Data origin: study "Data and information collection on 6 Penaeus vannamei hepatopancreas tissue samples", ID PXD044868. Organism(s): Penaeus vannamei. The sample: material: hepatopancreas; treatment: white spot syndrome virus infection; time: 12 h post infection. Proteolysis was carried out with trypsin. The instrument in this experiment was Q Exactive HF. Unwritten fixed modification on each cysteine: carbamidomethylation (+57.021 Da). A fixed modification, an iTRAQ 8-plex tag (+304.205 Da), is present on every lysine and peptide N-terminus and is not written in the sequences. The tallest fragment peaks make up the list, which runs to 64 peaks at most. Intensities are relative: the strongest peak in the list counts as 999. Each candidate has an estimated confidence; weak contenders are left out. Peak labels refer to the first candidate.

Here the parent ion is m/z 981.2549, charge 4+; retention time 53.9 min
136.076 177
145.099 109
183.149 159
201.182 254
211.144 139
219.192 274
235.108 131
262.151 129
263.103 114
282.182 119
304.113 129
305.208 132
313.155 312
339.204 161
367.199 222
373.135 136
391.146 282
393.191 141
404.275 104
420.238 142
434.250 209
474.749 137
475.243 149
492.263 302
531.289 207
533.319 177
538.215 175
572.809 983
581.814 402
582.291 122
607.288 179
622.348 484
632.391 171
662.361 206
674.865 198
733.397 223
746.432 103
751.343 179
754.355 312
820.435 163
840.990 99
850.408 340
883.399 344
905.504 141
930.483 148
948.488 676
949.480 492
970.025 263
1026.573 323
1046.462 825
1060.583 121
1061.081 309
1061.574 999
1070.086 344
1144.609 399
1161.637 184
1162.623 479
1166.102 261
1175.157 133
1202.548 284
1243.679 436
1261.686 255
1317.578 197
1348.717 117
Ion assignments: y2 +SR (262.151), y3 +M (393.191), y4 +V (492.263), y5 +D (607.288), y6 +F (754.355), y7 +E (883.399), y8 +Y (1046.462), y10 +GV (1202.548), y11 +D (1317.578), b1 +D (420.238), b4 +SDE (751.343), b5 +V (850.408), b6 +V (949.480), b8 +IV (1161.637), b10^2+ +SK (840.990), b11^2+ +E (905.504), b12^2+ +E (970.025), b13^2+ +L (1026.573), b14^2+ +S (1070.086), b16^2+ +PL (1175.157), b14-18^2+ (1061.081), b14-17^2+ (1061.574), PL-28 internal (183.149), PL internal (211.144), FD-28 internal (235.108), FD internal (263.103), PLA internal (282.182), PLAG internal (339.204), PLAGQD internal (582.291), immonium Y (136.076)
Shortlist:
1) DSDEVVIVSKEELSPLAGQDGVYEFDVMSR (99%)
Elemental formula: C157[13C]14H273N41[15N]2O59S
Theoretical neutral mass: 3920.9815 Da
Backbone bonds with an ion: 20 of 29
Protein: Dolichyl-diphosphooligosaccharide--protein glycosyltransferase subunit 2 (C7M84_014726, A0A3R7QH39)
Position in protein: 338-367
Species: Penaeus vannamei
Neutral mass: 3920.990 Da